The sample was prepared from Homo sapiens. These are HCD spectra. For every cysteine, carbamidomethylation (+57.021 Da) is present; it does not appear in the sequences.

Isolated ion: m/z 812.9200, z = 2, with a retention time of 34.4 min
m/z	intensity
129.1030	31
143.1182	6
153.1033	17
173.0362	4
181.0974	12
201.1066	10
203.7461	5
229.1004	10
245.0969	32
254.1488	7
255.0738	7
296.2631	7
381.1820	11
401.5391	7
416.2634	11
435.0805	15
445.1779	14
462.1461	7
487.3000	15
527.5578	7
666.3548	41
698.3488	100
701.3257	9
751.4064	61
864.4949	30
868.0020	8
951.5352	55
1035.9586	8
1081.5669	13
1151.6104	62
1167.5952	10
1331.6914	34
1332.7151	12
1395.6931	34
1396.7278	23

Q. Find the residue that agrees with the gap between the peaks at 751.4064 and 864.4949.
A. Observed 113.0885, residue mass 113.0841, matched to leucine or isoleucine (L/I).

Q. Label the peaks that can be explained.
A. 416.2634 (y_4+) | 487.3000 (y_5+ +A) | 751.4064 (y_7+ +TY) | 864.4949 (y_8+ +I) | 951.5352 (y_9+ +S) | 1151.6104 (y_11+ +AE) | 1395.6931 (y_13+ +PM[Oxidation]) | 698.3488 (y_13++) | 381.1820 (b_7++) | 1331.6914 (y_13-CH4SO+) | 666.3548 (y_13-CH4SO++) | 245.0969 (int PM[Oxidation]) | 445.1779 (int PM[Oxidation]AE)

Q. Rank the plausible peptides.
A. TKPM[Oxidation]AESITYAAVAR
Conf.: good, 90%

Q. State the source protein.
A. Leukocyte-associated immunoglobulin-like receptor 1 (LAIR1, Q6GTX8), residues 272 to 286.

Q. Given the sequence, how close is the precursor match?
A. By calculation the m/z is 812.9218, which means an error of -2.2 ppm.

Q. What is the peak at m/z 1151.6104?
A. m/z: 1151.6104 | Ion: y_11+ | Description: the last 11 residues (AESITYAAVAR), charge 1+